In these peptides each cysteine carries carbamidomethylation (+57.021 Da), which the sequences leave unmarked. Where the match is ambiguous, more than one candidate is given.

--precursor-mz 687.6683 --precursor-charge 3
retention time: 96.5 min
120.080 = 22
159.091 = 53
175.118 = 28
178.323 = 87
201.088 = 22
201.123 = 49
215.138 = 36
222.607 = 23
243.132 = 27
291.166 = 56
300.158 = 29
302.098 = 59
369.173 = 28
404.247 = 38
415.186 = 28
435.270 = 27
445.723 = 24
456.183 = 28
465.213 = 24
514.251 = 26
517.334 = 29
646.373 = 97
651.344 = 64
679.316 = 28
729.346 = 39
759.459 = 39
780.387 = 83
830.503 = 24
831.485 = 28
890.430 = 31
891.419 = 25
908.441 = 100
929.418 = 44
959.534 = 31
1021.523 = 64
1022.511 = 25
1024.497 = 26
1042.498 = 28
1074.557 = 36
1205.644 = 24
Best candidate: N(deam)GELVEASWDEALELISGK
Estimated confidence: more likely than not, 80%
Not ruled out: N(deam)GELVEASWDEAIELISGK - less likely, 10%
I/L variants: identical fragment masses.
Precursor neutral mass: 2059.983 Da
Matched peaks for the leading candidate:
159.091 imm W
291.166 y(3)
302.098 b(3)
404.247 y(4)
415.186 b(4)
514.251 b(5)
517.334 y(5)
646.373 y(6)
759.459 y(7)
830.503 y(8)
959.534 y(9)
1074.557 y(10)

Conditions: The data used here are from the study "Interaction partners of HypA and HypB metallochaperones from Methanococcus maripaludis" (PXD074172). Organism of origin: Methanococcus maripaludis. Strep-tagged bait proteins purified on Strep-Tactin resin; bait-containing fractions combined and processed (some as gel bands); LC-MS/MS on Orbitrap Fusion Lumos. Proteins were subjected to digestion with trypsin. The peptides were measured on Orbitrap Fusion Lumos.